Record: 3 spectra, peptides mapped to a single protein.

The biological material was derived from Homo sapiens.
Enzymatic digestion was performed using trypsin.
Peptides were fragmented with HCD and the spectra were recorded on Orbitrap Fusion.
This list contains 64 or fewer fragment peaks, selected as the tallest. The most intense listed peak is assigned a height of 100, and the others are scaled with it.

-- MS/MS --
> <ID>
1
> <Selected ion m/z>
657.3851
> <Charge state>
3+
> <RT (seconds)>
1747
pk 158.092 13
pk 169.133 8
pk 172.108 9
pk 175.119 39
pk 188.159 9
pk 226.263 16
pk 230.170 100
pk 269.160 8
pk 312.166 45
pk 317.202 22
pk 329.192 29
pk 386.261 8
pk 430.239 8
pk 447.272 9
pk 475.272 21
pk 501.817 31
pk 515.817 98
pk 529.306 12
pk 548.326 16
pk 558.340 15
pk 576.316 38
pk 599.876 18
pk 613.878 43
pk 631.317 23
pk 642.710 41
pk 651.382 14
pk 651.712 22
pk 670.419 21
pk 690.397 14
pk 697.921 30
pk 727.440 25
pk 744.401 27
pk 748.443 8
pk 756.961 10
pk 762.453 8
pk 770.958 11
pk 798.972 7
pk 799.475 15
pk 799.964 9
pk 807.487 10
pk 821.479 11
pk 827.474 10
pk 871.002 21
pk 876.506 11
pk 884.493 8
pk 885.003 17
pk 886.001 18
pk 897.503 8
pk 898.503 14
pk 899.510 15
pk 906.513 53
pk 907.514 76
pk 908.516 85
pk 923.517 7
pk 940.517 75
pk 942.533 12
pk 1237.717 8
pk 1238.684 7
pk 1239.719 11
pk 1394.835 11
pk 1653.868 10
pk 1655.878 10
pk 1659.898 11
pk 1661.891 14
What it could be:
1. [TMT6plex]-SGTTPK[TMT6plex]PVINSTPGR (prob. 0.99)
Labelled peaks: 175.119: y1 +R; 329.192: y3 +PG; 430.239: y4 +T; 631.317: y6 +NS; 744.401: y7 +I; 940.517: y9 +PV; 1394.835: y11 +PK[TMT6plex]; 697.921: y11++; 748.443: y12++ +T; 798.972: y13++ +T; 827.474: y14++ +G; 317.202: b1 +[TMT6plex]-S; 475.272: b3 +GT; 576.316: b4 +T; 515.817: b6++ +PK[TMT6plex]; 613.878: b8++ +PV; 670.419: b9++ +I; 727.440: b10++ +N; 770.958: b11++ +S; 821.479: b12++ +T; 158.092: y1-NH3; 312.166: y3-NH3; 762.453: b11-NH3++; 447.272: a3; 548.326: a4; 651.382: p-H2O+++; 651.712: p-NH3+++; 230.170: cleaved tag

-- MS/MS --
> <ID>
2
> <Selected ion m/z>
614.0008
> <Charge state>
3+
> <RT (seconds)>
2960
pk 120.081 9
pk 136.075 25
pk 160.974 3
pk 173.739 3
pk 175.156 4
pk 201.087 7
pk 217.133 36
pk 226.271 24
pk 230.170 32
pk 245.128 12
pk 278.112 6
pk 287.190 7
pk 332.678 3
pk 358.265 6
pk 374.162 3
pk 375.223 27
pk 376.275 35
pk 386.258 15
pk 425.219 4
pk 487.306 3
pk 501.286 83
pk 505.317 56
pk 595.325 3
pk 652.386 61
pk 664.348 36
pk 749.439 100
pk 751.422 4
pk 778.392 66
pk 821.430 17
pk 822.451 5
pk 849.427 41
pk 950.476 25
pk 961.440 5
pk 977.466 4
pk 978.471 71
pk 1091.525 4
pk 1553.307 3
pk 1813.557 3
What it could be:
1. [TMT6plex]-GVDYNAEIPFEK[TMT6plex] (prob. 0.99)
Labelled peaks: 376.275: y1 +K[TMT6plex]; 505.317: y2 +E; 652.386: y3 +F; 749.439: y4 +P; 375.223: y4++; 287.190: b1 +[TMT6plex]-G; 386.258: b2 +V; 501.286: b3 +D; 664.348: b4 +Y; 778.392: b5 +N; 849.427: b6 +A; 978.471: b7 +E; 487.306: y2-H2O; 961.440: b7-NH3; 358.265: a2; 821.430: a6; 950.476: a7; 201.087: internal AE; 217.133: internal PF-CO; 245.128: internal PF; 278.112: internal YN; 120.081: imm. F; 136.075: imm. Y; 230.170: cleaved tag

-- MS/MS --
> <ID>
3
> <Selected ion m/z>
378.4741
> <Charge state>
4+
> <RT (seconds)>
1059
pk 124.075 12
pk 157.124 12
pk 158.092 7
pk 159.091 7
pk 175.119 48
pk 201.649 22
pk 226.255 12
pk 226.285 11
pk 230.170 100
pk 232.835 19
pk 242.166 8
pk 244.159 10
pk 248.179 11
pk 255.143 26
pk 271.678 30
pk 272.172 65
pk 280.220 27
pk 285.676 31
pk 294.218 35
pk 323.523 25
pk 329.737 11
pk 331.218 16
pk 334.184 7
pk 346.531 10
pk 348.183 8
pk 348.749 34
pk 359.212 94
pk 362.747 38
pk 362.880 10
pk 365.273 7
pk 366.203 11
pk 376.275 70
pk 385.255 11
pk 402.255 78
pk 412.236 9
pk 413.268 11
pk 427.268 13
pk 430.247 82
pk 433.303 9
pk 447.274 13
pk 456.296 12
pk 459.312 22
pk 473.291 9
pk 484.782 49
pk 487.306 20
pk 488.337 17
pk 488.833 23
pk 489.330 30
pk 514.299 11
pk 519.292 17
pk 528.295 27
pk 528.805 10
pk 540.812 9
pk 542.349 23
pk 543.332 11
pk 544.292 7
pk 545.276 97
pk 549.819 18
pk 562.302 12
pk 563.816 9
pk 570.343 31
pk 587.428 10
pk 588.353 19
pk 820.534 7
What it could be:
1. [TMT6plex]-K[TMT6plex]HEDSAIPR (prob. 0.99)
Labelled peaks: 175.119: y1 +R; 272.172: y2 +P; 385.255: y3 +I; 456.296: y4 +A; 587.428: b1 +[TMT6plex]-K[TMT6plex]; 294.218: b1++; 362.747: b2++ +H; 242.166: b2+++; 427.268: b3++ +E; 484.782: b4++ +D; 323.523: b4+++; 528.295: b5++ +S; 563.816: b6++ +A; 158.092: y1-NH3; 255.143: y2-NH3; 519.292: b5-H2O++; 230.170: cleaved tag

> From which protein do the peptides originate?
Cell division cycle 5-like protein (CDC5L, Q99459).

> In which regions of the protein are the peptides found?
GVDYNAEIPFEK (207-218), SGTTPKPVINSTPGR (427-441), KHEDSAIPR (757-765).

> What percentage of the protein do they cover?
Coverage: 36 of 802 residues, 4%.